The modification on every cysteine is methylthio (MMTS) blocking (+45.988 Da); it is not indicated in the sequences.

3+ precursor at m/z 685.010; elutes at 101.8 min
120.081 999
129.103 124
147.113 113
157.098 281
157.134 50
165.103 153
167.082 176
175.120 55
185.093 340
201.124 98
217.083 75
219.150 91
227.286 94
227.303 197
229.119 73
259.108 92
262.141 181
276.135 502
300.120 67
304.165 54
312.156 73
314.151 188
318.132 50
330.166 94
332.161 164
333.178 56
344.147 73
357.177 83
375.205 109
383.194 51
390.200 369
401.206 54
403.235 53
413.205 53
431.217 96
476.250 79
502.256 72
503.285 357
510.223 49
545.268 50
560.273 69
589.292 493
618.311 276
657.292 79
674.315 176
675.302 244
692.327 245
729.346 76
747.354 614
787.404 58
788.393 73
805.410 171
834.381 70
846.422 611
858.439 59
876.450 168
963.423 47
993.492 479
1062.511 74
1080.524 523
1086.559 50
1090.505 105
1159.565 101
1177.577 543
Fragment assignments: {"147.113": "y1 +K", "262.141": "y2 +D", "333.178": "y3 +A", "390.200": "y4 +G", "503.285": "y5 +I", "618.311": "y6 +D", "747.354": "y7 +E", "846.422": "y8 +V", "993.492": "y9 +F", "1080.524": "y10 +S", "1177.577": "y11 +P", "589.292": "y11^2", "276.135": "b2 +FQ", "375.205": "b3 +V", "476.250": "b4 +T", "692.327": "b6 +SE", "805.410": "b7 +L", "876.450": "b8 +A", "129.103": "y1-H2O", "729.346": "y7-H2O", "1062.511": "y10-H2O", "1159.565": "y11-H2O", "259.108": "b2-NH3", "545.268": "b5-H2O", "674.315": "b6-H2O", "675.302": "b6-NH3", "787.404": "b7-H2O", "858.439": "b8-H2O", "157.098": "internal-PS-CO", "167.082": "internal-PS-H2O", "185.093": "internal-PS", "201.124": "internal-VT", "217.083": "internal-SE", "229.119": "internal-VE", "300.120": "internal-TSE-H2O", "312.156": "internal-SEL-H2O", "314.151": "internal-PSF-H2O", "318.132": "internal-TSE", "330.166": "internal-SEL", "332.161": "internal-PSF", "344.147": "internal-VED", "357.177": "internal-DIGA", "401.206": "internal-SELA", "431.217": "internal-TSEL", "560.273": "internal-PSFVE", "120.081": "imm F"}
Peptide candidates:
  FQVTSELAPSFVEDIGADK (secure, 99%)
Mods: none; Chemical formula: C92H141N21O32; Theoretical neutral mass: 2052.0052 Da; Share of listed intensity explained: 88%; Bond coverage: 16 of 18; Precursor neutral mass: 2052.008 Da; Stretches of unproven order: F1-Q2, S5-E6

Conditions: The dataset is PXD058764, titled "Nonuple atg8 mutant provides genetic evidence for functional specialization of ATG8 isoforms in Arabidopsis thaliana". The sample analysed here came from Arabidopsis thaliana. Sample details: strain: Col-0; material: seedlings, 7-day-old; extract: streptavidin pull-down of biotinylated proteins, on-bead trypsin digest. Peptides were produced with trypsin as the protease. Instrument: Orbitrap Exploris 480, HCD.